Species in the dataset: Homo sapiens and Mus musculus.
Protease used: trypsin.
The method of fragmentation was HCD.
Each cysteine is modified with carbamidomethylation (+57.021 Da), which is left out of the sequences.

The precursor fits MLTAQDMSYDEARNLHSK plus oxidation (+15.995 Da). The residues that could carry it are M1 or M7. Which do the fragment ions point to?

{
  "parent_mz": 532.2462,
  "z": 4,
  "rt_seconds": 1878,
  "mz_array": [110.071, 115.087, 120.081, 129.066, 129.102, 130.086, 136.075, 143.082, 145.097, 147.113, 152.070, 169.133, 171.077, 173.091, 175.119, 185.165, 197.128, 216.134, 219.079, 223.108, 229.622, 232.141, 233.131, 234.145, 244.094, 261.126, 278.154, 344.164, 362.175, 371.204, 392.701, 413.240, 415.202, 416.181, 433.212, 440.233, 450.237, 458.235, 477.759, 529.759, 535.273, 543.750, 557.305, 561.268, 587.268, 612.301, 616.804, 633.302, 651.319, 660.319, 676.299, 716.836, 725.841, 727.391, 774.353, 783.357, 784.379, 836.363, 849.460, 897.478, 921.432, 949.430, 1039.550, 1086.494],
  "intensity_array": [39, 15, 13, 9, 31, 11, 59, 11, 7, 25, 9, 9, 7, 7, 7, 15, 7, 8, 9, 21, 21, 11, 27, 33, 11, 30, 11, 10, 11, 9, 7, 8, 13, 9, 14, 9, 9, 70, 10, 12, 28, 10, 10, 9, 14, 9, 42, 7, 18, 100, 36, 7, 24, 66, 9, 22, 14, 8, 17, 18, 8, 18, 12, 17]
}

The modified site is M1, giving M[Oxidation]LTAQDMSYDEARNLHSK. b2 at 261.126, b6 at 676.299 and y12(2+) at 725.841 can be matched with the modification on M1, but not with it on M7.

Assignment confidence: 0.99
Marked peaks: 147.113 [y1], 234.145 [y2], 371.204 [y3], 413.240 [y7(2+)], 477.759 [y8(2+)], 535.273 [y9(2+)], 616.804 [y10(2+)], 660.319 [y11(2+)], 725.841 [y12(2+)], 783.357 [y13(2+)], 261.126 [b2], 362.175 [b3], 433.212 [b4], 561.268 [b5], 676.299 [b6], 129.102 [y1-18], 130.086 [y1-17], 216.134 [y2-18], 651.319 [y11-18(2+)], 716.836 [y12-18(2+)], 774.353 [y13-18(2+)], 197.128 [b2-64], 344.164 [b3-18], 415.202 [b4-18], 612.301 [b6-64], 233.131 [a2], 145.097 [internal TA-28], 173.091 [internal TA], 219.079 [internal MS], 244.094 [internal QD], 416.181 [internal TAQD], 110.071 [imm(H)], 136.075 [imm(Y)]